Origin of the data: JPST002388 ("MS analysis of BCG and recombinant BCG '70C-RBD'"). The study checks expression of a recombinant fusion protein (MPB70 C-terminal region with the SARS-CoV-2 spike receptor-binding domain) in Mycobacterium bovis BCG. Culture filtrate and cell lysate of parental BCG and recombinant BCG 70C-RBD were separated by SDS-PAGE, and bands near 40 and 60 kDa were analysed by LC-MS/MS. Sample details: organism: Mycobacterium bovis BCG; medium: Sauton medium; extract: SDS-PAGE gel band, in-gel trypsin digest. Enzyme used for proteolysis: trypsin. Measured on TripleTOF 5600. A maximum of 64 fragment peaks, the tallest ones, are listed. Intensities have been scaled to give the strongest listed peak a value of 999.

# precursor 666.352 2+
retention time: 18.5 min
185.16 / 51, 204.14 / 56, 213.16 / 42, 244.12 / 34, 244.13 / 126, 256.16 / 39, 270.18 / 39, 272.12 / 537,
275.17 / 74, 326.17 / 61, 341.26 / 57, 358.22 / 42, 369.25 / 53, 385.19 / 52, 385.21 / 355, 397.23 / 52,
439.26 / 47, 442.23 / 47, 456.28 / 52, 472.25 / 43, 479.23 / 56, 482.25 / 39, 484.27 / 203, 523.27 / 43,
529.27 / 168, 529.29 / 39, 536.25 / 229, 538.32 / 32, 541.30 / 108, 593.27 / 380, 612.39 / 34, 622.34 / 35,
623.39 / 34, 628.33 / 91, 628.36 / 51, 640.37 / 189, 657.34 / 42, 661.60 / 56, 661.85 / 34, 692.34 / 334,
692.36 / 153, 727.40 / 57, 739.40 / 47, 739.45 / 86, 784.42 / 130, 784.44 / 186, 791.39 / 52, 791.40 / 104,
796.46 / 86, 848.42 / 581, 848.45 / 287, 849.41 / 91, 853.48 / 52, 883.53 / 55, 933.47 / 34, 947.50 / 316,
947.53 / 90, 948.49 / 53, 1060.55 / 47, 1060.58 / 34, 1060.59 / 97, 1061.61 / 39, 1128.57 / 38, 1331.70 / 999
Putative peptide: DGVLVGVVGGGM[Oxidation]AGK (99%)
Molecular formula: C56H98N16O19S
Calculated mass: 1330.6915 Da
Intensity explained: 70%
Residues whose order the peaks leave open: D1-V3, G11-M12, G14-K15
Peak assignments: y2 at 204.14; y3 at 275.17; y5 at 479.23; y6 at 536.25; y7 at 593.27; y8 at 692.34; y9 at 791.40; y10 at 848.42; y11 at 947.50; y12 at 1060.58; b3 at 272.12; b4 at 385.21; b5 at 484.27; b6 at 541.30; b7 at 640.37; b8 at 739.45; b9 at 796.46; b10 at 853.48; b13 at 1128.57; y6-CH4SO at 472.25; y9-CH4SO at 727.40; y10-CH4SO at 784.44; a3 at 244.13; a5 at 456.28; p-H2O++ at 657.34; p at 1331.70; internal VL at 213.16; internal VGV at 256.16; internal GVL at 270.18